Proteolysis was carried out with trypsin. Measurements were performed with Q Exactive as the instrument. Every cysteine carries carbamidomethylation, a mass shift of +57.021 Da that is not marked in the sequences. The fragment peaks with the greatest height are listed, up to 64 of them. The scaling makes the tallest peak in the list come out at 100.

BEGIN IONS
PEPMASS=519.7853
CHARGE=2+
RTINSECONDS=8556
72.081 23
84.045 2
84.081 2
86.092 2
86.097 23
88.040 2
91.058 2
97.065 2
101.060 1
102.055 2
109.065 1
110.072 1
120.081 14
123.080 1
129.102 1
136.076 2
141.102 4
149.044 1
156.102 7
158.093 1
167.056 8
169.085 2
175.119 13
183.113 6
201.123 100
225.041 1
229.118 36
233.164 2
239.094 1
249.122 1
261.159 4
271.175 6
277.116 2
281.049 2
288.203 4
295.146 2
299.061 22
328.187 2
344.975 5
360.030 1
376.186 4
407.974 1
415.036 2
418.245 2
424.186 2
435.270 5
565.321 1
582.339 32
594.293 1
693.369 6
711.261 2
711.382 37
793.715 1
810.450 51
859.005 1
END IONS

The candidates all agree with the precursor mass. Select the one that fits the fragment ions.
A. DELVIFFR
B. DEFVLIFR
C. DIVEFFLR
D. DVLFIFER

The answer is DIVEFFLR, option C.

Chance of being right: 99%
Peak labels: 72.081 [Imm-V]; 84.045 [Imm-E-H2O]; 86.097 [Imm-L/I]; 88.040 [a(1)]; 102.055 [Imm-E]; 120.081 [Imm-F]; 158.093 [y(1)-NH3]; 175.119 [y(1)]; 201.123 [a(2)]; 229.118 [b(2)]; 233.164 [internal-FL-CO]; 249.122 [internal-EF-CO]; 261.159 [internal-FL]; 271.175 [y(2)-NH3]; 277.116 [internal-EF]; 288.203 [y(2)]; 295.146 [internal-FF]; 328.187 [b(3)]; 376.186 [internal-VEF]; 418.245 [y(3)-NH3]; 424.186 [internal-EFF]; 435.270 [y(3)]; 582.339 [y(4)]; 693.369 [y(5)-H2O]; 711.382 [y(5)]; 810.450 [y(6)]